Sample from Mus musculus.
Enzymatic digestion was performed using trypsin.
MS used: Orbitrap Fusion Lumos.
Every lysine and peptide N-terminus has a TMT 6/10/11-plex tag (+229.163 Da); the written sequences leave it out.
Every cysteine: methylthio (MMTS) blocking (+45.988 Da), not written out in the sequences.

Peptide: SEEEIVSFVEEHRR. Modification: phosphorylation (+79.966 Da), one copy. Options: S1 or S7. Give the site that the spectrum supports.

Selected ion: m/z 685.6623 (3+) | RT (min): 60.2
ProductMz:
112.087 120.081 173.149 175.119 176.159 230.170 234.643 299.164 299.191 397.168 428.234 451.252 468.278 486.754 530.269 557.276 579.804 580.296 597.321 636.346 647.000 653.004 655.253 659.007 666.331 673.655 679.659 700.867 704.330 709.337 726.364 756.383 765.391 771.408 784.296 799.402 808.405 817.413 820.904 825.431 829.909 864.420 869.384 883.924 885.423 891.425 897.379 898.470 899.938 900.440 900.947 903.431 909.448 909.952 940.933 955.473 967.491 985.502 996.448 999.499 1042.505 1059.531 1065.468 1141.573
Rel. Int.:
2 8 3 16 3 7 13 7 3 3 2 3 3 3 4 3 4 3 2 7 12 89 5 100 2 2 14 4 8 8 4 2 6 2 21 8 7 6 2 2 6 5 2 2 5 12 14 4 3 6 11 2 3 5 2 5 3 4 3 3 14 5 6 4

Take y10^2 at 636.346, b4 at 784.296 and b5 at 897.379: this evidence fits S1 and not S7. The modification is placed on S1, which gives S(+79.97)EEEIVSFVEEHRR.

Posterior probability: 99%
Annotated peaks: [(112.09, "immonium R-NH3"), (120.08, "immonium F"), (175.12, "y1"), (230.17, "intact tag"), (234.64, "y3^2"), (299.16, "y4^2"), (397.17, "b1"), (428.23, "b2-H3PO4"), (451.25, "y3-NH3"), (468.28, "y3"), (486.75, "y7^2"), (530.27, "y8^2"), (557.28, "b3-H3PO4"), (579.80, "y9^2"), (580.30, "y4-NH3"), (597.32, "y4"), (636.35, "y10^2"), (653.00, "parent-H3PO4^3"), (655.25, "b3"), (679.66, "parent-H2O^3"), (700.87, "y11^2"), (709.34, "y5-NH3"), (726.36, "y5"), (756.38, "y12-H2O^2"), (765.39, "y12^2"), (784.30, "b4"), (799.40, "b5-H3PO4"), (808.41, "y6-NH3"), (820.90, "y13-H2O^2"), (825.43, "y6"), (829.91, "y13^2"), (869.38, "a5"), (897.38, "b5"), (898.47, "b6-H3PO4"), (940.93, "b13^2"), (955.47, "y7-NH3"), (985.50, "b7-H3PO4"), (996.45, "b6"), (1042.51, "y8-NH3"), (1059.53, "y8"), (1065.47, "b7-H2O"), (1141.57, "y9-NH3")]